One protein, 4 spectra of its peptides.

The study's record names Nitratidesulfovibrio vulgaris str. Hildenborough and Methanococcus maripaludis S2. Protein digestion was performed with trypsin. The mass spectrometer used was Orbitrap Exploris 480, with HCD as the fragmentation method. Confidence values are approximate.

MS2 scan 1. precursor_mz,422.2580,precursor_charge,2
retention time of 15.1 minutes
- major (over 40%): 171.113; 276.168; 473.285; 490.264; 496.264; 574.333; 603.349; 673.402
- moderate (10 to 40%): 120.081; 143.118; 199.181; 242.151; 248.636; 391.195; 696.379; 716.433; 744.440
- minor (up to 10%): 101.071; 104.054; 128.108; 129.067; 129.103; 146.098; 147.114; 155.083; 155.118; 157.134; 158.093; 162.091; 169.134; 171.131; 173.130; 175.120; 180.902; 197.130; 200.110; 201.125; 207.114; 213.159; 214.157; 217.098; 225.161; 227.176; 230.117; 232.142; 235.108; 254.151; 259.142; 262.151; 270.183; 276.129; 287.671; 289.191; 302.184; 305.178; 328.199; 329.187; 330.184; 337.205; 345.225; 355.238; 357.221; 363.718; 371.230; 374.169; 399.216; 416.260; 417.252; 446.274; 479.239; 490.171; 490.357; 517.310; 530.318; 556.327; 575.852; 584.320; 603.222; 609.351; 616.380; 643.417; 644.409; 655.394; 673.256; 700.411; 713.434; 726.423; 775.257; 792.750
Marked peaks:
ion	m/z
a2	143.118
y1-NH3	158.093
b2	171.113
int. VT-CO	173.130
y1	175.120
int. VT	201.125
y2	232.142
b3	270.183
y6++	287.671
y3-NH3	328.199
y7++	337.205
y3	345.225
y8-H2O++	363.718
b4	371.230
y4	416.260
y5	473.285
y6-H2O	556.327
y6	574.333
y7-H2O	655.394
y7	673.402
y8-H2O	726.423
y8	744.440
Best candidate: VAVTGALGR, probability 0.99
Likely also present: GAIIVDTR (2+, m/z 422.75): b2 129.067, b3 242.151, y2 276.168, b4 355.238, y3 391.195, y4 490.264, y5 603.349, y6 716.433

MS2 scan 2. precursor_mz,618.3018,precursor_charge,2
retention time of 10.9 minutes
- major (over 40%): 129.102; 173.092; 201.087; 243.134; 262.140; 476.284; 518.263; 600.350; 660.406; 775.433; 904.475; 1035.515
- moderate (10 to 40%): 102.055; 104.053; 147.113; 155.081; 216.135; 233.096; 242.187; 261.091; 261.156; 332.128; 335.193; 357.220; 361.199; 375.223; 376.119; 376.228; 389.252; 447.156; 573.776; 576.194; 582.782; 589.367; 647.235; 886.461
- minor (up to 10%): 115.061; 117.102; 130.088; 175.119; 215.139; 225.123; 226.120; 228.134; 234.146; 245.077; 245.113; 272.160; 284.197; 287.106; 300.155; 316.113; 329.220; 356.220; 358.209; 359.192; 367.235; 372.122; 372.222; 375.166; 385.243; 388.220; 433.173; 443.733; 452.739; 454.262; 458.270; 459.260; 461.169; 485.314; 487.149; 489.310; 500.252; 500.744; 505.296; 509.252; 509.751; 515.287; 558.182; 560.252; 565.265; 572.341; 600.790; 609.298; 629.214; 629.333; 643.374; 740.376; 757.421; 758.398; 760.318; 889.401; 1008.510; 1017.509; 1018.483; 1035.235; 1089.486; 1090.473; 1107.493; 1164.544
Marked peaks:
ion	m/z
Imm-E	102.055
Imm-M	104.053
y1-H2O	129.102
y1-NH3	130.088
y1	147.113
a2	173.092
b2	201.087
int. SK	216.135
int. EM-CO	233.096
int. ED	245.077
int. EM	261.091
y2	261.156
int. AIS	272.160
int. DAI	300.155
int. EDA	316.113
int. ISK	329.220
b3	332.128
y3-NH3	372.222
int. MED	376.119
y7++	388.220
y3	389.252
a4	433.173
y8-H2O++	443.733
int. MEDA	447.156
y8++	452.739
y4-H2O	458.270
y4-NH3	459.260
b4	461.169
y4	476.284
y9-H2O++	509.252
y9-NH3++	509.751
y9++	518.263
b5-H2O	558.182
y5-NH3	572.341
y10-H2O++	573.776
b5	576.194
y10++	582.782
y5	589.367
precursor-H2O++	609.298
y6-NH3	643.374
b6	647.235
y6	660.406
y7-H2O	757.421
b7	760.318
y7	775.433
y8-H2O	886.461
y8	904.475
y9-H2O	1017.509
y9-NH3	1018.483
y9	1035.515
b10	1089.486
Best candidate: AEMEDAISKNK, probability 0.99

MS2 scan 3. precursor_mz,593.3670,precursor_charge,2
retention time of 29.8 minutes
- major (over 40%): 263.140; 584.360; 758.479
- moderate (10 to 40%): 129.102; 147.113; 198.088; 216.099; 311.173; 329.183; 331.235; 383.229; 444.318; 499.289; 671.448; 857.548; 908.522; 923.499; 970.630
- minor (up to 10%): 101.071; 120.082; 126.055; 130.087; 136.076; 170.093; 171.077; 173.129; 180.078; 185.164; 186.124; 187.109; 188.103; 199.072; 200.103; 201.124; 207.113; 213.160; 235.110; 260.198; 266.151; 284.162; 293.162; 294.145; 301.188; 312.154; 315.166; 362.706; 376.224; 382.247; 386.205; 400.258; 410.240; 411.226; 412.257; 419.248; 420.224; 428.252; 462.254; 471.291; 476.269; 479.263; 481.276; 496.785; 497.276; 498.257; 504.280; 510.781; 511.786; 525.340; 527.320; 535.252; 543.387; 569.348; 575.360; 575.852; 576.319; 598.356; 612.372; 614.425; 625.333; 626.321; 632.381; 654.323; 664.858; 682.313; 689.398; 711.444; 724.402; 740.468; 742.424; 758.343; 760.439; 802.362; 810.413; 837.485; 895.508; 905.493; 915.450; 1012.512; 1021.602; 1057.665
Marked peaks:
ion	m/z
a1	101.071
y1-H2O	129.102
y1-NH3	130.087
y1	147.113
int. SL-CO	173.129
int. LV-CO	185.164
int. VS	187.109
a2	188.103
b2-H2O	198.088
b2-NH3	199.072
int. SL	201.124
int. LV	213.160
b2	216.099
y2	260.198
a3	301.188
b3-H2O	311.173
b3-NH3	312.154
int. VSGA	315.166
b3	329.183
y3	331.235
a4	400.258
b4-H2O	410.240
b4-NH3	411.226
b4	428.252
y4	444.318
b5-H2O	497.276
b5-NH3	498.257
y5	543.387
precursor-H2O++	584.360
y6	614.425
b7-H2O	625.333
b7-NH3	626.321
y7	671.448
b8-H2O	724.402
y8-H2O	740.468
y8	758.479
b9-H2O	837.485
y9	857.548
b10-H2O	908.522
y10	970.630
b11-H2O	1021.602
y11	1057.665
Best candidate: QSLVSGAVLAIK, probability 0.99
Likely also present: YAGKDFKIPF (2+, m/z 593.32): b2 235.110, y2 263.140, y3 376.224, b4 420.224, b5 535.252, b7 810.413, b8 923.499

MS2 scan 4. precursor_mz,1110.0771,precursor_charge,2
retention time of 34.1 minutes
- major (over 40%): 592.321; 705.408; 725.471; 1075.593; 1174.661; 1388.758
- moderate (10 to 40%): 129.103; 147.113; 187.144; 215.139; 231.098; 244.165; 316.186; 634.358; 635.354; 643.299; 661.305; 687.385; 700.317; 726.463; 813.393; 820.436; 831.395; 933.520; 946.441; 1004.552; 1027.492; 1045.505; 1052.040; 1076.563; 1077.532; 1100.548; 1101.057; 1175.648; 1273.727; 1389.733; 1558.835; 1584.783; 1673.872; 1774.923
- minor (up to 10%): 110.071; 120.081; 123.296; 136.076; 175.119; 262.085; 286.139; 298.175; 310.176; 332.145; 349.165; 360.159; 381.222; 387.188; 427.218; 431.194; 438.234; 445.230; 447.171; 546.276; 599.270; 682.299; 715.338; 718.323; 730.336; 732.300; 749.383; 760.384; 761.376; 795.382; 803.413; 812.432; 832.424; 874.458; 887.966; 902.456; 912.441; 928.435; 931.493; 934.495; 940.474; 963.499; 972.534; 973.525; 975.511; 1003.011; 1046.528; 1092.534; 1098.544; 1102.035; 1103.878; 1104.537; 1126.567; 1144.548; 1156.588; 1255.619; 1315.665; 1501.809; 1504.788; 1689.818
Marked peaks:
ion	m/z
Imm-H	110.071
y1-H2O	129.103
y1	147.113
a2	187.144
b2	215.139
int. TE	231.098
y2	244.165
int. DGL	286.139
b3-H2O	298.175
b3	316.186
int. TET	332.145
y3	381.222
int. TDGL	387.188
b4-H2O	427.218
b4	445.230
int. TETD	447.171
b5	546.276
y5	592.321
b6-H2O	643.299
b6	661.305
b7-H2O	700.317
y6	705.408
b7	718.323
y7-NH3	803.413
b8-H2O	813.393
y7	820.436
b8	831.395
y17++	887.966
b9-H2O	928.435
y8	933.520
b9	946.441
y19++	1003.011
y9	1004.552
b10-H2O	1027.492
b10	1045.505
y10	1075.593
precursor-H2O++	1101.057
b11-H2O	1126.567
y11	1174.661
y12	1273.727
y13	1388.758
y14	1501.809
y15	1558.835
y16	1673.872
y17	1774.923
Best candidate: TITETDGLDVVAAIDIPNHPK, probability 0.90

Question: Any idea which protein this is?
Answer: 4-hydroxy-tetrahydrodipicolinate reductase (dapB, Q6LYR5, Methanococcus maripaludis).

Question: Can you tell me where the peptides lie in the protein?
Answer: VAVTGALGR (4-12), TITETDGLDVVAAIDIPNHPK (20-40), AEMEDAISKNK (112-122), QSLVSGAVLAIK (240-251).

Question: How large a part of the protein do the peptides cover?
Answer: They cover 20% of the protein, 53 of its 270 residues.